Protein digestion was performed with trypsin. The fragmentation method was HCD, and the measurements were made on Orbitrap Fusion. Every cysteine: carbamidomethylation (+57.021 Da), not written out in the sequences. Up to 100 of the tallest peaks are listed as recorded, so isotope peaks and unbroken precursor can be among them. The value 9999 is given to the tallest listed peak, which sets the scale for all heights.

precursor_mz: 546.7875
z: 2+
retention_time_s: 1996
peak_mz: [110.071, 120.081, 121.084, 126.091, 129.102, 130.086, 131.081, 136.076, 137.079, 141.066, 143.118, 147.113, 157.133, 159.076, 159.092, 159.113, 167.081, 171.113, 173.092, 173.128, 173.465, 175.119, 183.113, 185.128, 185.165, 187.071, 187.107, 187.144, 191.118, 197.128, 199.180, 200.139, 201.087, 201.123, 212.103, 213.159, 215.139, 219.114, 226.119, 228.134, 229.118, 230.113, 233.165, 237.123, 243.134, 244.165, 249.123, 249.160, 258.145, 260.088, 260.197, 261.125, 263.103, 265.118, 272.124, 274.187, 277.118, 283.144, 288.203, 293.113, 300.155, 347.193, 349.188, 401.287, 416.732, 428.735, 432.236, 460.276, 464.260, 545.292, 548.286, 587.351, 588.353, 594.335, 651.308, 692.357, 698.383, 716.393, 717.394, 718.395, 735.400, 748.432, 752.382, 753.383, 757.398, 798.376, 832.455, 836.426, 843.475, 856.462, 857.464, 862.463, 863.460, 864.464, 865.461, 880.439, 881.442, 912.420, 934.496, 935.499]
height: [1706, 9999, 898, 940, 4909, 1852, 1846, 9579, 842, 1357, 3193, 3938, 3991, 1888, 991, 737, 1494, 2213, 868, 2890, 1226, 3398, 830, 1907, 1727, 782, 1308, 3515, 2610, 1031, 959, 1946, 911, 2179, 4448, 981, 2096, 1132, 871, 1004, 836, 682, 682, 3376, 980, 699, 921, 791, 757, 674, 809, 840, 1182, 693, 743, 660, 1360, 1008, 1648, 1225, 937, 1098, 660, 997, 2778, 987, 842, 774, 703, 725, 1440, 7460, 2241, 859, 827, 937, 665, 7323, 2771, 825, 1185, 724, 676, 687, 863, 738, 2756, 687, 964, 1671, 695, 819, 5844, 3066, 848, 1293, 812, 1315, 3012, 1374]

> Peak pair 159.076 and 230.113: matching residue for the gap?
Gap: 71.037 | Match: alanine (A) | Residue mass: 71.037

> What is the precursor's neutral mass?
1091.560 Da, i.e. (m/z − 1.00728) × 2.

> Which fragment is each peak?
y1 = 175.119, y2 = 288.203, y3 = 401.287, y5 = 587.351, y6 = 716.393, y7 = 863.460, y7++ = 432.236, y8 = 934.496, b2 = 159.076, b3 = 230.113, y6-H2O = 698.383, b2-H2O = 141.066, b3-H2O = 212.103, a2 = 131.081, int(GEI) = 300.155, imm(F) = 120.081, imm(F) iso1 = 121.084, y5 iso1 = 588.353, y6 iso1 = 717.394, y6 iso2 = 718.395, y7 iso1 = 864.464, y7 iso2 = 865.461, y8 iso1 = 935.499

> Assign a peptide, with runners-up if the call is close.
  ASAFEGEIIR | very high, 99%

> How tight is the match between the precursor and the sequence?
From the calculated m/z, 546.7878, an error of -0.6 ppm follows.

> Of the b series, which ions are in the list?
b2 and b3.